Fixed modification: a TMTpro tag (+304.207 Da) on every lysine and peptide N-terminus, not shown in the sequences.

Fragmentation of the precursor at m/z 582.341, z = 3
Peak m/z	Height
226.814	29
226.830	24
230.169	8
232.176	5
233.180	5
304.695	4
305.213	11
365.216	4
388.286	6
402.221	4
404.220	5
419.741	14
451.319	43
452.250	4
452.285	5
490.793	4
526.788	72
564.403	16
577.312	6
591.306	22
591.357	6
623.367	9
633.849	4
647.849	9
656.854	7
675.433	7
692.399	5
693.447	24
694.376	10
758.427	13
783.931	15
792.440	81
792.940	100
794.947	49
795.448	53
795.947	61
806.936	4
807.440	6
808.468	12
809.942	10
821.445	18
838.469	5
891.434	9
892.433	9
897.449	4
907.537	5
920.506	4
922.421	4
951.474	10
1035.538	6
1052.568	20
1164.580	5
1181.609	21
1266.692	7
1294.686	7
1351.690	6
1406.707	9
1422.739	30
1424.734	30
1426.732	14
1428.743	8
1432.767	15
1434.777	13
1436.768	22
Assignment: FRTEVDELK (near certain, 99%)
Modifications: only the fixed ones
Chemical formula: C66[13C]14H131N15[15N]4O23
Explained intensity: 33%
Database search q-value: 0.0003
Source protein: Putative Flp pilus-assembly TadG-like N-terminal domain-containing protein (Bd0148, Q6MRD9)
Protein positions: 339-347
Measured neutral mass: 1744.001 Da
Labelled peaks: y1 451.319 | y2 564.403 | y3 693.447 | y4 808.468 | y5 907.537 | b1 452.285 | b2^2 304.695 | b4 838.469 | b4^2 419.741 | b6 1052.568 | b6^2 526.788 | b7 1181.609 | b7^2 591.306 | b8 1294.686 | b8^2 647.849 | y3-H2O 675.433 | b2-NH3 591.357 | b3-NH3 692.399 | b4-NH3 821.445 | b5-NH3 920.506 | b6-NH3 1035.538 | b7-NH3 1164.580 | a8 1266.692 | cleaved tag 305.213

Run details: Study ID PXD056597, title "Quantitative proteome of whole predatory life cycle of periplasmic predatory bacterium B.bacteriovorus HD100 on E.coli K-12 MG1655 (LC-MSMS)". The sample derives from Bdellovibrio bacteriovorus HD100. Sample details: strain: HD100 and K-12 MG1655; material: cell pellet; genotype: wild type; medium: Ca/HEPES buffer. For digestion, trypsin was used. Tandem mass spectra were obtained on Orbitrap Fusion Lumos.